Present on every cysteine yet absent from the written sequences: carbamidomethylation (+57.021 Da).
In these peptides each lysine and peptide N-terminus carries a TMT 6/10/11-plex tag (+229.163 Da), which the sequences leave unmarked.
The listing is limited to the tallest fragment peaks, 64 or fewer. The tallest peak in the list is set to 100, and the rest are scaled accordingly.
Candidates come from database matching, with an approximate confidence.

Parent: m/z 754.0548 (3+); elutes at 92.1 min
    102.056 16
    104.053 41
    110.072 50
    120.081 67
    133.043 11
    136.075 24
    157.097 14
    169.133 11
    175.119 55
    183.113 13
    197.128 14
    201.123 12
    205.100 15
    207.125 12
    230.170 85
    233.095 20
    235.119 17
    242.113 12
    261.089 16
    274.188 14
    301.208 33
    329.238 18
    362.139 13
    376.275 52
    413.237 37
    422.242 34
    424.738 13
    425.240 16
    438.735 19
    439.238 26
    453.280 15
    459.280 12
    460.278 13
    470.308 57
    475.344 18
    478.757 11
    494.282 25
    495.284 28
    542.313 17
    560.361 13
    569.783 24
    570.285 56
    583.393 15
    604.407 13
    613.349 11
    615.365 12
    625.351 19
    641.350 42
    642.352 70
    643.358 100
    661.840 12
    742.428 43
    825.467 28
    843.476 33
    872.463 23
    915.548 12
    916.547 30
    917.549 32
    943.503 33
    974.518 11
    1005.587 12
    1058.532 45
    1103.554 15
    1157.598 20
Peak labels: 175.119 [y_1 +R] | 274.188 [y_2 +V] | 470.308 [y_4 +PV] | 583.393 [y_5 +L] | 872.463 [y_7 +EC] | 943.503 [y_8 +A] | 1058.532 [y_9 +D] | 1157.598 [y_10 +V] | 301.208 [b_1 +A] | 542.313 [b_4 +PGS] | 643.358 [b_5 +T] | 742.428 [b_6 +V] | 843.476 [b_7 +T] | 974.518 [b_8 +M] | 1103.554 [b_9 +E] | 453.280 [y_4-17] | 625.351 [b_5-18] | 825.467 [b_7-18] | 615.365 [a_5] | 242.113 [PGS internal] | 362.139 [TME internal] | 102.056 [imm(E)] | 104.053 [imm(M)] | 133.043 [imm(C(cam))] | 230.170 [tag ion]
Potential peptides: {"APGSTVTMEVDAECLPVVR": "near certain, 99%"}
Modified residues: only the fixed ones
Elemental formula: C93[13C]4H163N24[15N]O32S2
Precursor error: -0.7 ppm
Intensity explained: 45%
Cleavages seen: 14 of 18
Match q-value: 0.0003
Protein match: Galectin-3-binding protein (CANT1, A0A8C0RWJ2)
Residues: 567-585
Observed mass: 2259.143 Da

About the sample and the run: This sample is of Canis lupus familiaris origin. Recorded for this sample: material: cerebrospinal fluid. Proteins were digested with trypsin. The mass spectrometer was Q Exactive Plus.